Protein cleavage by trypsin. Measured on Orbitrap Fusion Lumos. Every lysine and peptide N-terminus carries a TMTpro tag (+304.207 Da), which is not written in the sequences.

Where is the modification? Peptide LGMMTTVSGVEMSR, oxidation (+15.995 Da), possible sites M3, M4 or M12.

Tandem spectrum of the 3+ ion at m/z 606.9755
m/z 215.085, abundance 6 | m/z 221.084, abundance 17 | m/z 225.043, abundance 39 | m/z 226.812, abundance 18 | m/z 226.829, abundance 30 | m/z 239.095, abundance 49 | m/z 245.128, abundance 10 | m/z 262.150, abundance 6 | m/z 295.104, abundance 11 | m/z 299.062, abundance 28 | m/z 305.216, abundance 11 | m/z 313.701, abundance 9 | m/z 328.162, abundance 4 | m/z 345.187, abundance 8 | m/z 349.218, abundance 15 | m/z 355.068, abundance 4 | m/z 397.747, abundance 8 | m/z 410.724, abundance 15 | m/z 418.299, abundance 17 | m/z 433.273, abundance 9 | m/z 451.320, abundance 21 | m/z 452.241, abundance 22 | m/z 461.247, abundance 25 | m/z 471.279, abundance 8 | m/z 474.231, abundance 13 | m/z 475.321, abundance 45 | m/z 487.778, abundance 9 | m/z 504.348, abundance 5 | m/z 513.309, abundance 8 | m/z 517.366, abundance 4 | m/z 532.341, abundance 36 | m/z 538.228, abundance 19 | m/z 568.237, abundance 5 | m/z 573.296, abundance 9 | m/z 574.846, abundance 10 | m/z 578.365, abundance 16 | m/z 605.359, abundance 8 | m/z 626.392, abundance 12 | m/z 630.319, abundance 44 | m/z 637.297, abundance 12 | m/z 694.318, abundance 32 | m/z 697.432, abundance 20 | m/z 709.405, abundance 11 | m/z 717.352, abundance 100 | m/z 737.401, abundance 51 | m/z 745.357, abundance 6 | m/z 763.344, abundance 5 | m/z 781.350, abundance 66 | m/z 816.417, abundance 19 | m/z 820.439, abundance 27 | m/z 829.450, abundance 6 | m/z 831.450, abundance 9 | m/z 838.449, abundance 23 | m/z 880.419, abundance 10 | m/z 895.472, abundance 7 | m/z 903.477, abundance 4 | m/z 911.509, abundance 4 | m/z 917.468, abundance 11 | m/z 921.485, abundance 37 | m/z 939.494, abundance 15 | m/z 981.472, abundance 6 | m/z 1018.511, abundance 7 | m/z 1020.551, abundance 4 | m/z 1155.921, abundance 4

M12 accounts for y6 at 694.318, b4 at 737.401 and y7 at 781.350, which M4 cannot do. Ion evidence (y6 at 694.318, b4 at 737.401 and y7 at 781.350) fits M12, not M3. Modification site M12, peptide LGMMTTVSGVEM[Oxidation]SR.

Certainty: very strong
Fragment ions: 262.150: y2 | 538.228: y4 | 637.297: y5 | 694.318: y6 | 781.350: y7 | 880.419: y8 | 981.472: y9 | 418.299: b1 | 475.321: b2 | 737.401: b4 | 838.449: b5 | 939.494: b6 | 345.187: y3-CH4SO | 474.231: y4-CH4SO | 573.296: y5-CH4SO | 630.319: y6-CH4SO | 717.352: y7-CH4SO | 763.344: y7-H2O | 816.417: y8-CH4SO | 917.468: y9-CH4SO | 1018.511: y10-CH4SO | 820.439: b5-H2O | 921.485: b6-H2O | 1020.551: b7-H2O | 578.365: a3 | 709.405: a4 | 305.216: whole tag